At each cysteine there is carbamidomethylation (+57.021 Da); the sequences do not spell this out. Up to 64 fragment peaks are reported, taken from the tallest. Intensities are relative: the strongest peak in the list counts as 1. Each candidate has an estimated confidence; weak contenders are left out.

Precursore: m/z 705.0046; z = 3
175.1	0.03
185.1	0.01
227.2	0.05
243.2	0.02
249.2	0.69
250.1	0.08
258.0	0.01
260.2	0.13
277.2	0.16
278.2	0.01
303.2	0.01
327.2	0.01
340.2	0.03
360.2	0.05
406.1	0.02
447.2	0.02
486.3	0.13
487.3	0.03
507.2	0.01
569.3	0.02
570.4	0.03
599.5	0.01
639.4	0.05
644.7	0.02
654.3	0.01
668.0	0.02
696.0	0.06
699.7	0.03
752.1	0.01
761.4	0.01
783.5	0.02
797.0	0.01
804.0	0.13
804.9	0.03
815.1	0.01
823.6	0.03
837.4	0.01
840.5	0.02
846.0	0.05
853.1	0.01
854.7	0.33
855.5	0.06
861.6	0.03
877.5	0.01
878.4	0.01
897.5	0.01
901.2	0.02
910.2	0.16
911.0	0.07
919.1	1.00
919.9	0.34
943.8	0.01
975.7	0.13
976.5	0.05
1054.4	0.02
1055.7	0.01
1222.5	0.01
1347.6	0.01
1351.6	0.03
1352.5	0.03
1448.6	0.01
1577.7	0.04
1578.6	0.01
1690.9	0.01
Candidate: no confident match
Neutral mass: 2111.992 Da

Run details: The sample was obtained from Homo sapiens. Recorded for this sample: material: purified recombinant Drp1 protein; extract: in-gel trypsin digest. Instrument = Orbitrap Fusion. Expect fragment mass errors of up to 0.5 m/z.